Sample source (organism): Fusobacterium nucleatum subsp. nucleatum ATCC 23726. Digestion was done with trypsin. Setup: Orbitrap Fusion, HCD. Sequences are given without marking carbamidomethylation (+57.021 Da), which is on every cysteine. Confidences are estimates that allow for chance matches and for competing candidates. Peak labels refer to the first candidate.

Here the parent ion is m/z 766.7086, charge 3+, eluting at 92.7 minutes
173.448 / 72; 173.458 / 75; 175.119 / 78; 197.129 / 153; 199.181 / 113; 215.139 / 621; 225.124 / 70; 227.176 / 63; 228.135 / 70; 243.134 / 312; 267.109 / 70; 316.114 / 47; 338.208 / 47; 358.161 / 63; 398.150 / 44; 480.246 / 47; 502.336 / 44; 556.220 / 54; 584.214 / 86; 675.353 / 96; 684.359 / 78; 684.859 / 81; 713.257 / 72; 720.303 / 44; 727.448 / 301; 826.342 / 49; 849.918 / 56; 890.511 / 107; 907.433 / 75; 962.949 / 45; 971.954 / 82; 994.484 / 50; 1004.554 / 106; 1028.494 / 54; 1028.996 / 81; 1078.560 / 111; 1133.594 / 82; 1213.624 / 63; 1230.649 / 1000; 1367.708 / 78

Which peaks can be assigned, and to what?
175.119	y1
199.181	int(LL-CO)
215.139	a2
225.124	b2-H2O
227.176	int(LL)
243.134	b2
267.109	int(EH)
316.114	int(EDA)
338.208	b3-H2O
358.161	int(LED)
398.150	int(MEH)
502.336	y4
675.353	y11-H2O++
684.359	y11++
684.859	y11++ 13C
727.448	y6
849.918	y14++
890.511	y7
907.433	y15++
962.949	y16-H2O++
971.954	y16++
1004.554	y8
1028.494	y17++
1028.996	y17++ 13C
1133.594	y9
1213.624	y10-NH3
1230.649	y10
1367.708	y11

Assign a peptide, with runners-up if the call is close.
{"ELLEDAMEHPENYPQLTIR": "confident, 99%"}